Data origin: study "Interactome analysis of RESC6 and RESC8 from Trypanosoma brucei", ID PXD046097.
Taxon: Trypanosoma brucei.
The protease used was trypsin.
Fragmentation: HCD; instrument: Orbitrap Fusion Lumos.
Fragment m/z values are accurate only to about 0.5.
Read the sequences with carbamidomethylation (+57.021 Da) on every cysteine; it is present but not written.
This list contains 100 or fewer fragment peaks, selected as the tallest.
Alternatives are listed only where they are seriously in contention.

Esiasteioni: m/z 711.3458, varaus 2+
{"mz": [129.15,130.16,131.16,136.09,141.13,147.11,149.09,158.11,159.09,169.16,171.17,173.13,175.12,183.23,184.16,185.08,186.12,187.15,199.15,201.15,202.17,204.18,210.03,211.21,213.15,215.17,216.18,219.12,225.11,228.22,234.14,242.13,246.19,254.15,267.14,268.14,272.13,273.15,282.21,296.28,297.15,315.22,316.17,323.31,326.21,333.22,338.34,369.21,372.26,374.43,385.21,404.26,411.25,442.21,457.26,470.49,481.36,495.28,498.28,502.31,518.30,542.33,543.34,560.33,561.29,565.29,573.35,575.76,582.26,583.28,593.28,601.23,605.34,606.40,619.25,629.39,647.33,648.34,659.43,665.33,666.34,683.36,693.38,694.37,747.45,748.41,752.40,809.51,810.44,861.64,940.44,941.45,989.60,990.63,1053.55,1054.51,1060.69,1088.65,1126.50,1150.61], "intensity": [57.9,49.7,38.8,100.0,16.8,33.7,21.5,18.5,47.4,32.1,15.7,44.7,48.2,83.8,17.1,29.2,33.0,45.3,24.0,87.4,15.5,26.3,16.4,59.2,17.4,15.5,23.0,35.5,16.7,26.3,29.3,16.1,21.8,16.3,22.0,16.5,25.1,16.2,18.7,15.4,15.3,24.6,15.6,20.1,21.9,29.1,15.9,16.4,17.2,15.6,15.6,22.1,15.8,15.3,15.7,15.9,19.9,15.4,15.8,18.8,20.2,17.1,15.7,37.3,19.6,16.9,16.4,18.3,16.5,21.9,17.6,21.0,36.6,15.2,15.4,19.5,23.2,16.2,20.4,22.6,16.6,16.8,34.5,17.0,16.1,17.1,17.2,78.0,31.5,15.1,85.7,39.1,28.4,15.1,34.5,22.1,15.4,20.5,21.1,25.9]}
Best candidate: AEAPLMGFSNAEGK
Match probability: 0.99
Mods: none
Precursor mass error: +8.0 ppm
Matched intensity: 31%
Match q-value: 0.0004
Protein: Trans-sialidase (Tb07.25D22.110, Q57XJ2)
Protein's organism: Trypanosoma brucei
Measured neutral mass: 1420.677 Da
Residues the ladder does not order: A1-E2
Matched peaks: 147.11 -> y1; 204.18 -> y2; 333.22 -> y3; 404.26 -> y4; 518.30 -> y5; 605.34 -> y6; 752.40 -> y7; 809.51 -> y8; 940.44 -> y9; 1053.55 -> y10; 1150.61 -> y11; 201.15 -> b2; 272.13 -> b3; 369.21 -> b4; 129.15 -> y1-H2O; 186.12 -> y2-H2O; 315.22 -> y3-H2O; 254.15 -> b3-H2O; 173.13 -> a2; 606.40 -> y6 M+1; 810.44 -> y8 M+1; 941.45 -> y9 M+1; 1054.51 -> y10 M+1